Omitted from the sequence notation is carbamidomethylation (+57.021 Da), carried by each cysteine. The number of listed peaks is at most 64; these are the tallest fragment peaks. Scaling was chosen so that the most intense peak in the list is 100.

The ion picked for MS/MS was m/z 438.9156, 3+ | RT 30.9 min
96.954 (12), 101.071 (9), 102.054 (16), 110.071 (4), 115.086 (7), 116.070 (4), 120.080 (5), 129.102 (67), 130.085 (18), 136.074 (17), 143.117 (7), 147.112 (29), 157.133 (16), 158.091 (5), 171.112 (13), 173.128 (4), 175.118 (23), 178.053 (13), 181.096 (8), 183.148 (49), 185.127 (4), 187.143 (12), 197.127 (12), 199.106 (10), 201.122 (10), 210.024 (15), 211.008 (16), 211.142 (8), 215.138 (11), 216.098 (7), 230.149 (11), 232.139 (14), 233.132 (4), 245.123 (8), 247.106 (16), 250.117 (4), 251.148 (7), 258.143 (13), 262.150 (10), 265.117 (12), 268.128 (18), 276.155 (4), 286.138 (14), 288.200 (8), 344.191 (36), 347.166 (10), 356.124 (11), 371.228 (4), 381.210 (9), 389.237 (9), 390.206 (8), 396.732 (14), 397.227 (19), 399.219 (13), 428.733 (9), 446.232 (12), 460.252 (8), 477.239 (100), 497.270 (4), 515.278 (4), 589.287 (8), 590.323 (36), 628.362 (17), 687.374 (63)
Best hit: TKPTSLPISQSR
Reliability: high
Calculated mass: 1313.7303 Da | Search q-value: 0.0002 | Precursor neutral mass: 1313.725 Da | Residues whose order the peaks leave open: T1-K2, P3-S5
Peak annotations: imm(Q) = 101.071, y1-NH3 = 158.091, y1 = 175.118, b2 = 230.149, y2-NH3 = 245.123, b5^2 = 258.143, y2 = 262.150, int(PTS-H2O) = 268.128, int(PTS) = 286.138, y6^2 = 344.191, y3 = 390.206, int(PTSL) = 399.219, y4 = 477.239, b5-H2O = 497.270, b5 = 515.278, y5 = 590.323, b6 = 628.362, y6 = 687.374

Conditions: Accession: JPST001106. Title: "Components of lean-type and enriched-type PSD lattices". Recorded for this sample: organism: Rattus norvegicus. The digest was prepared with trypsin. Measured on Q Exactive (HCD).